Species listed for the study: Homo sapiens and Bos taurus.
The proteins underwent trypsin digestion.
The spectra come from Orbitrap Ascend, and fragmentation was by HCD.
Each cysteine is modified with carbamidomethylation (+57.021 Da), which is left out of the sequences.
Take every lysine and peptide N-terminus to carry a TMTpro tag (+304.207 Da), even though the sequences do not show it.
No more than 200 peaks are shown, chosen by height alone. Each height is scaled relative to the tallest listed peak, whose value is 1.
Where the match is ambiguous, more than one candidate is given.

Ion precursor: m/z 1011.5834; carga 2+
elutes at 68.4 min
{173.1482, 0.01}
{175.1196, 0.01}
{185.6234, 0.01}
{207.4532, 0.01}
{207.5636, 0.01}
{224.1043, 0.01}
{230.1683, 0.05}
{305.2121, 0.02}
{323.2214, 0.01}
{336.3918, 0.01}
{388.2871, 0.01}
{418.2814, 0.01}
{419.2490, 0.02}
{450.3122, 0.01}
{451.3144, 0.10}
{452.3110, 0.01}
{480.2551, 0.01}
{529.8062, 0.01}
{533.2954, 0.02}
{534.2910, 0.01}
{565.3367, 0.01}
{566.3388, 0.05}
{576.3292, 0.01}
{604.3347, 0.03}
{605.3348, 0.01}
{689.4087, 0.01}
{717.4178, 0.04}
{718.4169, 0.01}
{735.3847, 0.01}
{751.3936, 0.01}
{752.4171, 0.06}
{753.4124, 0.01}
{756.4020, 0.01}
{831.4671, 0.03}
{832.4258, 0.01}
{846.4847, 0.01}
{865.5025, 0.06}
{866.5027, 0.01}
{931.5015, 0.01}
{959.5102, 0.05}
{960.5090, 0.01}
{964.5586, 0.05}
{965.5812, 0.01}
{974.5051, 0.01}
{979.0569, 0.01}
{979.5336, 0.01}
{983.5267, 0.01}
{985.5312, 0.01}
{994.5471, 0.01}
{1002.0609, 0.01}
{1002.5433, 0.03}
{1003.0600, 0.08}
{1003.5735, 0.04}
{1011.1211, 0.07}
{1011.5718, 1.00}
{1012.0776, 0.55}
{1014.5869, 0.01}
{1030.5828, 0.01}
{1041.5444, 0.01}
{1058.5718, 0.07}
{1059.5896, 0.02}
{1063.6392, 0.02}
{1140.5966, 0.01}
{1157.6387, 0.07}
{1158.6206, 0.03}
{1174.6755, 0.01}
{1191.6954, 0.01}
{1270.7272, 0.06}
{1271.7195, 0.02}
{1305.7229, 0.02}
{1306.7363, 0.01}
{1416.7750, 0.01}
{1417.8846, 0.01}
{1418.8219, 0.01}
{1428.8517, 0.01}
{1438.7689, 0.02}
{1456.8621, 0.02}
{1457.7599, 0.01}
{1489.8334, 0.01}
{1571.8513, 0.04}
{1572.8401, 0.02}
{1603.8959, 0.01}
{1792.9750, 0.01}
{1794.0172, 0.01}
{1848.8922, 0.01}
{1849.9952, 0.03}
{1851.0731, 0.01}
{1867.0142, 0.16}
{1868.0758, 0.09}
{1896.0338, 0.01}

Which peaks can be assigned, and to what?
cleaved tag (305.2121), b1 (419.2490), y1 (451.3144), b2 (533.2954), y2 (566.3388), a3 (576.3292), b3 (604.3347), b3 isotope (605.3348), b4 (717.4178), b4 isotope (718.4169), y3-NH3 (735.3847), y3 (752.4171), b5 (831.4671), y4 (865.5025), y4 isotope (866.5027), b6 (959.5102), b6 isotope (960.5090), y5 (964.5586), p-NH3(2+) (1003.0600), p(2+) (1011.5718), p(2+) isotope (1012.0776), a7 (1030.5828), b7-NH3 (1041.5444), b7 (1058.5718), y6 (1063.6392), b8 (1157.6387), y7-NH3 (1174.6755), y7 (1191.6954), b9 (1270.7272), b9 isotope (1271.7195), y8 (1305.7229), y8 isotope (1306.7363), y9 (1418.8219), y10 (1489.8334), b11 (1571.8513), y11 (1603.8959)

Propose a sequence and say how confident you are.
NNALNQVVLWDK
Estimated confidence: 90%

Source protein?
Signal peptidase complex subunit 3 (SPCS3, P61009, Homo sapiens), residues 97 to 108 (shared; other genes: 1).

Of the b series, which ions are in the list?
b1, b2, b3, b4, b5, b6, b7, b8, b9 and b11.

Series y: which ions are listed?
y1, y2, y3, y4, y5, y6, y7, y8, y9, y10 and y11.

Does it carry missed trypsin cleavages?
None were missed.